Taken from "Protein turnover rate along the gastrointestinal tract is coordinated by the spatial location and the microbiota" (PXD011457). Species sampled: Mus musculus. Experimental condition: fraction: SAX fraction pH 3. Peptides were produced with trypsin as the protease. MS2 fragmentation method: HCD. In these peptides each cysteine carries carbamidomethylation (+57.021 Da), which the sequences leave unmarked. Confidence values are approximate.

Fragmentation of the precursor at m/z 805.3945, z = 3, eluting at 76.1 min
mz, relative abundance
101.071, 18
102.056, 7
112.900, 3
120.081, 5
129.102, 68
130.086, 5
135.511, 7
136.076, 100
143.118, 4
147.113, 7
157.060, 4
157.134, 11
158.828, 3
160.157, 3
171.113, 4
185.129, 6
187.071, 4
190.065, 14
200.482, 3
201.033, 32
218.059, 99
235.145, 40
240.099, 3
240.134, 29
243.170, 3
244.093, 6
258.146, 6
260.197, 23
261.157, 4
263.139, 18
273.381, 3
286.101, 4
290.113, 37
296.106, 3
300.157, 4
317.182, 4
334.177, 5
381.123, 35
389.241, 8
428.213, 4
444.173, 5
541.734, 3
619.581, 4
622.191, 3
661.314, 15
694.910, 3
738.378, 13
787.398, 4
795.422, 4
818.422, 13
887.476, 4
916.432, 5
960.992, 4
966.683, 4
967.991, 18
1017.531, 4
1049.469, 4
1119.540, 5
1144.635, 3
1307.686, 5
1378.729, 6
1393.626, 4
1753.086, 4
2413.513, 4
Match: GCYVALDQEAYTRIQAGEEKL
Match probability: 99%
Close rivals: n/a
Mods: only the fixed ones
Elemental formula: C104H164N28O36S
Calculated monoisotopic mass: 2413.1584 Da
Intensity explained: 64%
From protein: Long-chain fatty acid transport protein 4 (Slc27a4, Q91VE0)
Residues whose order the peaks leave open: G1-C2, A5-D7, Q8-E9, T12-R13, I14-E18, K20-L21
Matched peaks: 101.071 Q immonium, 102.056 E immonium, 136.076 Y immonium, 143.118 int VA-CO, 157.134 int AL-CO, 171.113 int VA, 185.129 int AL, 187.071 int GE, 190.065 a2, 218.059 b2, 235.145 int YV-CO, 240.134 int EK-H2O, 243.170 y2-NH3, 244.093 int DQ, 258.146 int EK, 260.197 y2, 263.139 int YV, 300.157 int ALD, 334.177 int YVA, 381.123 b3, 389.241 y3, 428.213 int ALDQ, 444.173 int DQEA, 818.422 y14++, 887.476 y8, 967.991 y17++, 1017.531 y18++, 1144.635 y10, 1307.686 y11, 1378.729 y12